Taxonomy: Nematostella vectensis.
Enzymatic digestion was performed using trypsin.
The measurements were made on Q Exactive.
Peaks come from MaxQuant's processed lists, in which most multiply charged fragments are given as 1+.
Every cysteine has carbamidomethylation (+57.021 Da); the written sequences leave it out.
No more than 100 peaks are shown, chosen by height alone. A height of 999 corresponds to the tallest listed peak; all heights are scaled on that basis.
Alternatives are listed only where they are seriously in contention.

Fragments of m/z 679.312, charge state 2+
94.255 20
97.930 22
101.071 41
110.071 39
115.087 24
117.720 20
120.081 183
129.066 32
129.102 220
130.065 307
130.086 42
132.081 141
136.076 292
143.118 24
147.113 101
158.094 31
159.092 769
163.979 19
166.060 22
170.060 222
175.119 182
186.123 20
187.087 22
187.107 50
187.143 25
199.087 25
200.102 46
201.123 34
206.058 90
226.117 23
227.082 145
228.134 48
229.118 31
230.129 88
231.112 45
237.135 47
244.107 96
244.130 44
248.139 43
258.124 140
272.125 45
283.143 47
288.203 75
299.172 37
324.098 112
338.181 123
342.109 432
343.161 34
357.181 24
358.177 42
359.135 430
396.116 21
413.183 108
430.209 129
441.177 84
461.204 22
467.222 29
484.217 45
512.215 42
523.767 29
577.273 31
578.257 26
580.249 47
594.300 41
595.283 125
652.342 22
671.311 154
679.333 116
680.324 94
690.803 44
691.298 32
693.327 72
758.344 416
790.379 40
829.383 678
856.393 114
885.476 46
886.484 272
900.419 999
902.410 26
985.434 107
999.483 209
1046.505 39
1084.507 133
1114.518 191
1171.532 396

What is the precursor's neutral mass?
1356.609 Da, calculated as (m/z − 1.00728) × 2.

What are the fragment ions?
  175.12 y1 +R
  338.18 y2 +Y
  467.22 y3 +E
  595.28 y4 +Q
  758.34 y5 +Y
  829.38 y6 +A
  900.42 y7 +A
  999.48 y8 +V
  1114.52 y9 +D
  1171.53 y10 +G
  244.11 b2 +WG
  359.14 b3 +D
  158.09 y1-NH3
  577.27 y4-H2O
  578.26 y4-NH3
  272.13 int(GDV)
  343.16 int(GDVA)
  101.07 immonium Q
  136.08 immonium Y
  159.09 immonium W

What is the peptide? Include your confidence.
WGDVAAYQEYR 99%

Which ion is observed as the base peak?
m/z 900.419 is labelled y7, which refers to the last 7 residues (AAYQEYR), charge 1+.

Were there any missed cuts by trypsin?
No.

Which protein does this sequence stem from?
Steroid 5-alpha reductase C-terminal domain-containing protein (NEMVEDRAFT_v1g182482, A7RVP1), residues 233 to 243.

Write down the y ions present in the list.
y1, y2, y3, y4, y5, y6, y7, y8, y9 and y10.